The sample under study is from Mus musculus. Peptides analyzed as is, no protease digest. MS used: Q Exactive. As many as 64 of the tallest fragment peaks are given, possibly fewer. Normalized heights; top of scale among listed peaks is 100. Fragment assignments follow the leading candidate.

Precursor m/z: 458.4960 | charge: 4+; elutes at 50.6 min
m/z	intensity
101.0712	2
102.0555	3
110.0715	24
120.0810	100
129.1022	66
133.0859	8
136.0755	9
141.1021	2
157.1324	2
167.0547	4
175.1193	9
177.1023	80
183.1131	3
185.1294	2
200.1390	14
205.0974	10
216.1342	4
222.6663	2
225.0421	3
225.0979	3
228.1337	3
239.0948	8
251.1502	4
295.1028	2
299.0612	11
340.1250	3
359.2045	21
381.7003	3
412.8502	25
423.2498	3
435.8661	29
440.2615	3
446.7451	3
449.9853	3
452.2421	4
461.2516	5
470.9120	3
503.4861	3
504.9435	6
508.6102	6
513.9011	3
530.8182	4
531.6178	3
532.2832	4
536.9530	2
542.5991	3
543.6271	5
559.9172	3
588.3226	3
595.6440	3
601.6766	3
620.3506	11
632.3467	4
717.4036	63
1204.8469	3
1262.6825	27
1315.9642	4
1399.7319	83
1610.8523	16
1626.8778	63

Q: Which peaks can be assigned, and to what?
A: 175.1193 y1 +R, 620.3506 y5, 717.4036 y6 +P, 359.2045 y6^2+, 423.2498 y7^2+ +K, 530.8182 y9^2+ +KS, 588.3226 y10^2+ +D, 1262.6825 y11 +S, 1399.7319 y12 +H, 504.9435 y13^3+ +L, 1626.8778 y14 +N, 205.0974 b2 +GF, 177.1023 a2, 200.1390 int(NL-28), 216.1342 int(KS), 225.0979 int(HS), 228.1337 int(NL), 251.1502 int(LH), 340.1250 int(HSD), 101.0712 imm Q, 110.0715 imm H, 120.0810 imm F

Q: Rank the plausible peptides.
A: GFNLHSDKSKPGQFIR
Assignment confidence: confident

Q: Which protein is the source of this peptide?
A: Na(+)/H(+) exchange regulatory cofactor NHE-RF1 (Nherf1, P70441), residues 160 to 175.